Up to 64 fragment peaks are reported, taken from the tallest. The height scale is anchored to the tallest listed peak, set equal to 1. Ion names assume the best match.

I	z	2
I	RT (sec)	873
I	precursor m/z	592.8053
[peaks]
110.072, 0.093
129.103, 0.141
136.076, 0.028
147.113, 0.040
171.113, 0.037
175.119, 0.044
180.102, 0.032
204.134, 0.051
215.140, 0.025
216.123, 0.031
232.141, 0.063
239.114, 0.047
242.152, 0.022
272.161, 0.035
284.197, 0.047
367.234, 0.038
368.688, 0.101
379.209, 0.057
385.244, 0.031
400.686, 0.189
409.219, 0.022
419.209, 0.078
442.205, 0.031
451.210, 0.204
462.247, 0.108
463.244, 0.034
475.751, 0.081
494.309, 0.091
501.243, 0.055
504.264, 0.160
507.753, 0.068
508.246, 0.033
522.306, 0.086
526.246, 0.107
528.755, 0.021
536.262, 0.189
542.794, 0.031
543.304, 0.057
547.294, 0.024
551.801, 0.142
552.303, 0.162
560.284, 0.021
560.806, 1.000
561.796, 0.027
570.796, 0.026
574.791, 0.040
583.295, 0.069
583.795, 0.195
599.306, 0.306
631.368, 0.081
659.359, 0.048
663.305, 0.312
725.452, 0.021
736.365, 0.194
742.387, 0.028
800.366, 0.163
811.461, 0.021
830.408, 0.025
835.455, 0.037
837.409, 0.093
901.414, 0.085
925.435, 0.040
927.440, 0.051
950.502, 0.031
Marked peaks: 110.07: imm H, 171.11: b2, 175.12: y1, 232.14: y2, 272.16: GLT internal, 284.20: b3, 367.23: b4-H2O, 368.69: y6-CH4SO²⁺, 379.21: y3, 385.24: b4, 400.69: y6²⁺, 409.22: GLTH internal, 419.21: y7-CH4SO²⁺, 442.21: y7-H2O²⁺, 451.21: y7²⁺, 462.25: y4-CH4SO, 475.75: y8-CH4SO²⁺, 494.31: a5, 504.26: y9-CH4SO²⁺, 507.75: y8²⁺, 522.31: b5, 526.25: y4, 536.26: y9²⁺, 560.81: precursor-CH4SO²⁺, 583.80: precursor-H2O²⁺, 599.31: y5-CH4SO, 631.37: a6, 659.36: b6, 663.31: y5, 736.37: y6-CH4SO, 800.37: y6, 837.41: y7-CH4SO, 901.41: y7, 950.50: y8-CH4SO
Peptide call: LGLTHHM(ox)FGR
Confidence: 0.99
Next best: n/a
Modified residues: oxidation on M7
Theoretical neutral mass: 1183.5920 Da
Intensity explained: 76%
Cleavages seen: 9 of 9
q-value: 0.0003
From protein: sulfate adenylyltransferase (SAMN02745219_03055, A0A1M6L4S9)
Protein positions: 290-299
Neutral mass: 1183.596 Da

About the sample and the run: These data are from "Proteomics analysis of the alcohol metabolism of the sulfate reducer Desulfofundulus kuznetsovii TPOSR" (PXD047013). Species: Desulfofundulus sp. TPOSR. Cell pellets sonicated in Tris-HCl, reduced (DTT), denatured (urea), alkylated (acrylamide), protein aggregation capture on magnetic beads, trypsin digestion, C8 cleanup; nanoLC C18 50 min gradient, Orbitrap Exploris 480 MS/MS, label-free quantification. Recorded for this sample: strain: TPOSR (DSM 110707); genome: GCF_011393055.1; material: cells; treatment: lactate (20 mM) as electron donor; time: mid-exponential phase. The digesting enzyme was trypsin. Recorded with HCD fragmentation (instrument: Orbitrap Exploris 480).